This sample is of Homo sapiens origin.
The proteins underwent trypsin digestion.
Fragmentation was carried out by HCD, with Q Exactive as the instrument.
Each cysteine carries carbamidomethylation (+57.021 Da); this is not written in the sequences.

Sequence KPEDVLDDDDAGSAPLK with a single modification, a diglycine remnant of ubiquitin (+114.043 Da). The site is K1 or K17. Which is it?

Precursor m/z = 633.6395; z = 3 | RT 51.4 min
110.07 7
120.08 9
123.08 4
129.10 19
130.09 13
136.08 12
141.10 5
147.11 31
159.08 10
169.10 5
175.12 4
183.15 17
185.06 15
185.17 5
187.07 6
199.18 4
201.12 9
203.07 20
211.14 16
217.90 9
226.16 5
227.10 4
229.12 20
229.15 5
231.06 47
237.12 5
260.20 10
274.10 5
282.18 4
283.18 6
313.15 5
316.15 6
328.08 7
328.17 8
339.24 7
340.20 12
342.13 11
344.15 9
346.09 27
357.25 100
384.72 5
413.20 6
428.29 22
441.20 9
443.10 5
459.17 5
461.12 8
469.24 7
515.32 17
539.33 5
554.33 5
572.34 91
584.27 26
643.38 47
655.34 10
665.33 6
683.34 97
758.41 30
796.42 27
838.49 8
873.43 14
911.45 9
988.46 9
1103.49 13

The position is K1, as in K[GG]PEDVLDDDDAGSAPLK. Modification at K1 explains y3+ at 357.25, y6+ at 572.34 and b5+ at 683.34; modification at K17 does not.

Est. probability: 0.99
Peak assignments:
m/z 129.10: y1-H2O+
m/z 130.09: y1-NH3+
m/z 141.10: internal-AP-CO
m/z 147.11: y1+
m/z 159.08: internal-SA
m/z 169.10: internal-AP
m/z 183.15: internal-PL-CO
m/z 187.07: internal-DA
m/z 201.12: internal-LD-CO
m/z 203.07: internal-DD-CO
m/z 211.14: internal-PL
m/z 227.10: internal-PE
m/z 229.12: internal-LD
m/z 231.06: internal-DD
m/z 260.20: y2+
m/z 282.18: internal-APL
m/z 313.15: internal-GSAP
m/z 339.24: y3-H2O+
m/z 340.20: b2+
m/z 342.13: internal-PED
m/z 344.15: internal-EDV
m/z 346.09: internal-DDD
m/z 357.25: y3+
m/z 428.29: y4+
m/z 441.20: internal-PEDV
m/z 459.17: internal-LDDD
m/z 461.12: internal-DDDD
m/z 469.24: b3+
m/z 515.32: y5+
m/z 554.33: y6-H2O+
m/z 572.34: y6+
m/z 584.27: b4+
m/z 643.38: y7+
m/z 655.34: a5+
m/z 665.33: b5-H2O+
m/z 683.34: b5+
m/z 758.41: y8+
m/z 796.42: b6+
m/z 873.43: y9+
m/z 911.45: b7+
m/z 988.46: y10+
m/z 1103.49: y11+